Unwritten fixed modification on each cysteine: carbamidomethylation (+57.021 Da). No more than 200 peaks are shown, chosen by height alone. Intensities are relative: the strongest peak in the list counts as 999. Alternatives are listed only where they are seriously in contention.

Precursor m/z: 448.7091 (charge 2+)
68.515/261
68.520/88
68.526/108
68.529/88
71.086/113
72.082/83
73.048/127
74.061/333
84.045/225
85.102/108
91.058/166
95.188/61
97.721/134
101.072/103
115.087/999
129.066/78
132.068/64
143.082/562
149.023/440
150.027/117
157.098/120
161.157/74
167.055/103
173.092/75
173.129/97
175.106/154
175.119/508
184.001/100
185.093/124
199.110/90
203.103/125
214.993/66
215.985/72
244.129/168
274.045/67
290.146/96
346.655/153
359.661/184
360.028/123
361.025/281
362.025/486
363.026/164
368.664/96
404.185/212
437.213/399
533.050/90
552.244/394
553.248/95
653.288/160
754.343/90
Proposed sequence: AATTDFDR
Posterior probability: 0.99
Modified residues: none
Chemical formula: C37H57N11O15
Precursor mass error: +0.1 ppm
Bonds covered: 6 of 7
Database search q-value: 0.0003
Taxon: Chlamydomonas reinhardtii
Neutral mass: 895.404 Da
Residues the ladder does not order: none
Annotated peaks:
115.087: a2
143.082: b2
175.119: y1
437.213: y3
552.244: y4
74.061: T immonium
404.185: y7-H2O 2+
244.129: b3
653.288: y5
175.106: internal TT-CO
203.103: internal TT
185.093: internal TT-H2O
290.146: y2
368.664: y6-H2O 2+
553.248: y4 M+1
754.343: y6
173.092: internal AT

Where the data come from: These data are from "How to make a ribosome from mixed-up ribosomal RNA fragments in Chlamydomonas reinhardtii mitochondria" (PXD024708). This sample is of Chlamydomonas reinhardtii origin. Digestion enzyme: trypsin. Which instrument? Q Exactive.